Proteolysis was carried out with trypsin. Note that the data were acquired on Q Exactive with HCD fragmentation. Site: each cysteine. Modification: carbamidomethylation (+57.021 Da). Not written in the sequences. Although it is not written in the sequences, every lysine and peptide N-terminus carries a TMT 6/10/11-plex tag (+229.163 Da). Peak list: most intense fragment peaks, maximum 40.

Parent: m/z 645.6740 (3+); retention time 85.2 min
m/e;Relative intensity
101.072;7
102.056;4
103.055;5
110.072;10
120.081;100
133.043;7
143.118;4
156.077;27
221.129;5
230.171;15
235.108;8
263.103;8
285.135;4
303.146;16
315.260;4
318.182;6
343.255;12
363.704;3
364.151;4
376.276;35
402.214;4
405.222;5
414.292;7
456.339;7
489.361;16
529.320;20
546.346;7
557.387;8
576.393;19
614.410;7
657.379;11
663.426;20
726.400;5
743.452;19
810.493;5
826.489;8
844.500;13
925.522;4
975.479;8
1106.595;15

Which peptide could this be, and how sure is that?
LADQCTGLQGFLVFH (confidence 99%)

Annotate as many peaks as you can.
- immonium Q, 101.072
- immonium H, 110.072
- immonium F, 120.081
- immonium C(cam), 133.043
- y1, 156.077
- whole tag, 230.171
- y2-H2O, 285.135
- y2, 303.146
- a1, 315.260
- internal GFL, 318.182
- b1, 343.255
- y3, 402.214
- b2, 414.292
- b3, 529.320
- b4, 657.379
- b7, 975.479

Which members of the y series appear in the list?
y1, y2 and y3.

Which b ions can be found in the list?
b1, b2, b3, b4 and b7.

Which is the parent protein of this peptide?
Tubulin alpha 4a (LOC100702243, A0A669CPH8), residues 253 to 267; it is shared, with other genes numbering 3.

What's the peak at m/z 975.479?
The signal at m/z 975.479 is annotated b7: the first 7 residues (LADQCTG), charge 1+.